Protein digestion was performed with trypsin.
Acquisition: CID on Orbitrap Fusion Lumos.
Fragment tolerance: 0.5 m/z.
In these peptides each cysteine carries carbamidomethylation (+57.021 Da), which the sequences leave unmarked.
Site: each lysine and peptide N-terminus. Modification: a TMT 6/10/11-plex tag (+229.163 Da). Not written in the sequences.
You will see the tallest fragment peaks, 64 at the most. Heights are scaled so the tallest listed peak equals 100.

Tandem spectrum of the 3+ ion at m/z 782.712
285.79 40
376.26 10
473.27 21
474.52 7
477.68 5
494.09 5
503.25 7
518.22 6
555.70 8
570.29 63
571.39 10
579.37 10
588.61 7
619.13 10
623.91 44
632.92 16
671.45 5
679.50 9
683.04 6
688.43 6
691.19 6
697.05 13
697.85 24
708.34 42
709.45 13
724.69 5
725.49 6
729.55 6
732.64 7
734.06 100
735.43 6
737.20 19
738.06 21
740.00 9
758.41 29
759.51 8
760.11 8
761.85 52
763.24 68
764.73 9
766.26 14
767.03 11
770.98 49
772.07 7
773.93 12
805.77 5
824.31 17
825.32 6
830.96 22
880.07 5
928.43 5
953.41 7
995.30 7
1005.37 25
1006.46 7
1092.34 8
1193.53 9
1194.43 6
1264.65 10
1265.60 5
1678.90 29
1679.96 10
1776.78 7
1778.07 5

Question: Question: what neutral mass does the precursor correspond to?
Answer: The value is 2345.114 Da, the product of (m/z − 1.00728) and 3.

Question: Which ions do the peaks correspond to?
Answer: 570.29 is y3, 761.85 is b12(2+), 623.91 is b10-H2O(2+), 285.79 is y3(2+), 1005.37 is b7, 473.27 is y2, 737.20 is y4, 824.31 is y5, 632.92 is b10(2+), 697.05 is b11(2+), 376.26 is y1, 571.39 is y3 isotope, 1264.65 is b10, 1193.53 is b9, 1092.34 is b8, 1006.46 is b7 isotope, 1776.78 is b14, 503.25 is b7(2+), 953.41 is y6, 825.32 is y5 isotope, 1194.43 is b9 isotope, 688.43 is b11-H2O(2+), 729.55 is y12-H3PO4(2+), 805.77 is b13(2+), 477.68 is y6(2+), 1265.60 is b10 isotope, 671.45 is y10(2+), 928.43 is b15-H2O(2+)

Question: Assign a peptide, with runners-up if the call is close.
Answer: {"M[Oxidation]EIGDTLSTAEESS[Phospho]PPK": "95%"}

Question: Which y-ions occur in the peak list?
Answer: y1, y2, y3, y4, y5, y6 and y10.

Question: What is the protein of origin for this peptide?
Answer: Histone-lysine N-methyltransferase SETD2 (SETD2, Q9BYW2), residues 118 to 134.

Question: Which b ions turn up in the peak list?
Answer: b7, b8, b9, b10, b11, b12, b13 and b14.

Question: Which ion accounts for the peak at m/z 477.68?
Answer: m/z 477.68 is labelled y6(2+), which refers to the last 6 residues (ESSPPK), charge 2+.